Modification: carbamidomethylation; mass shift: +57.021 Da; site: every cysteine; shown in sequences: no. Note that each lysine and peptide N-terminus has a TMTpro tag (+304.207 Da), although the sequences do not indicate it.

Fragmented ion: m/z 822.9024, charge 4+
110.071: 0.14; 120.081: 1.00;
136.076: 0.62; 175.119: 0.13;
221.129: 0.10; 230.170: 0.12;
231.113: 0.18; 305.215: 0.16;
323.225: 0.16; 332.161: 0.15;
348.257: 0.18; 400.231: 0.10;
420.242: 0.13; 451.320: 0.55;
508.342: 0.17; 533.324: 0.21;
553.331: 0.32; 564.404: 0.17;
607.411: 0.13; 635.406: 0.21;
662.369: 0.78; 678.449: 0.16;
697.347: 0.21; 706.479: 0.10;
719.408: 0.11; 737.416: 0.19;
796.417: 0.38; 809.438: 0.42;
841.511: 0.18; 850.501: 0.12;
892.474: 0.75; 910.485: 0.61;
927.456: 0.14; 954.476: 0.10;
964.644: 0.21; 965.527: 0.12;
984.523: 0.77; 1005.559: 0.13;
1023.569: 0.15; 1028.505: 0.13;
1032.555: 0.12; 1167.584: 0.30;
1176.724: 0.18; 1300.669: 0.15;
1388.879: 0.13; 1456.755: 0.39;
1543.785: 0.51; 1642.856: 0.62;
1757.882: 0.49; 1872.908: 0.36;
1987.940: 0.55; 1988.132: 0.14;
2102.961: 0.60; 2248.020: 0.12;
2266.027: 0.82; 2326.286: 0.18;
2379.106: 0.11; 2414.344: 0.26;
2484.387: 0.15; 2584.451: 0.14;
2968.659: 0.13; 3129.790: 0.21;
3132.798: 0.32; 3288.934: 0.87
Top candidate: DLEFTIYDDDDVSPFLDGLEERPQR (near certain)
PTMs: only the fixed ones
Molecular formula: C139[13C]7H219N33[15N]2O51
Precursor error: +0.3 ppm
Backbone bonds with an ion: 16 of 24
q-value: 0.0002
Taxon: Rattus norvegicus
Observed mass: 3287.580 Da
Stretches of unproven order: P14-D17, G18-R22, P23-Q24
Labelled peaks:
110.071: 0.14 n/a; 120.081: 1.00 immonium F;
136.076: 0.62 immonium Y; 175.119: 0.13 y1;
221.129: 0.10 n/a; 230.170: 0.12 n/a;
231.113: 0.18 n/a; 305.215: 0.16 cleaved tag;
323.225: 0.16 n/a; 332.161: 0.15 int SPF;
348.257: 0.18 n/a; 400.231: 0.10 y3;
420.242: 0.13 b1; 451.320: 0.55 n/a;
508.342: 0.17 n/a; 533.324: 0.21 b2;
553.331: 0.32 n/a; 564.404: 0.17 n/a;
607.411: 0.13 n/a; 635.406: 0.21 n/a;
662.369: 0.78 b3; 678.449: 0.16 n/a;
697.347: 0.21 n/a; 706.479: 0.10 n/a;
719.408: 0.11 n/a; 737.416: 0.19 n/a;
796.417: 0.38 n/a; 809.438: 0.42 b4;
841.511: 0.18 n/a; 850.501: 0.12 n/a;
892.474: 0.75 b5-18; 910.485: 0.61 b5;
927.456: 0.14 n/a; 954.476: 0.10 n/a;
964.644: 0.21 n/a; 965.527: 0.12 n/a;
984.523: 0.77 y8; 1005.559: 0.13 b6-18;
1023.569: 0.15 b6; 1028.505: 0.13 n/a;
1032.555: 0.12 n/a; 1167.584: 0.30 n/a;
1176.724: 0.18 n/a; 1300.669: 0.15 n/a;
1388.879: 0.13 n/a; 1456.755: 0.39 y12;
1543.785: 0.51 y13; 1642.856: 0.62 y14;
1757.882: 0.49 y15; 1872.908: 0.36 y16;
1987.940: 0.55 y17; 1988.132: 0.14 n/a;
2102.961: 0.60 y18; 2248.020: 0.12 y19-18;
2266.027: 0.82 y19; 2326.286: 0.18 n/a;
2379.106: 0.11 y20; 2414.344: 0.26 n/a;
2484.387: 0.15 n/a; 2584.451: 0.14 n/a;
2968.659: 0.13 n/a; 3129.790: 0.21 n/a;
3132.798: 0.32 n/a; 3288.934: 0.87 n/a

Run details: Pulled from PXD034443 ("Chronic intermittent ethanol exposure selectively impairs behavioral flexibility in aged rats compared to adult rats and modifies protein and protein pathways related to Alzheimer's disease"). Sample species: Rattus norvegicus. Experimental condition: material: hippocampus; time: aged (70 weeks old at start); tmt mix: ethanol gavage and water gavage rats; fraction: 11. The enzyme used for digestion was trypsin. Mass spectrometer used: Q Exactive HF.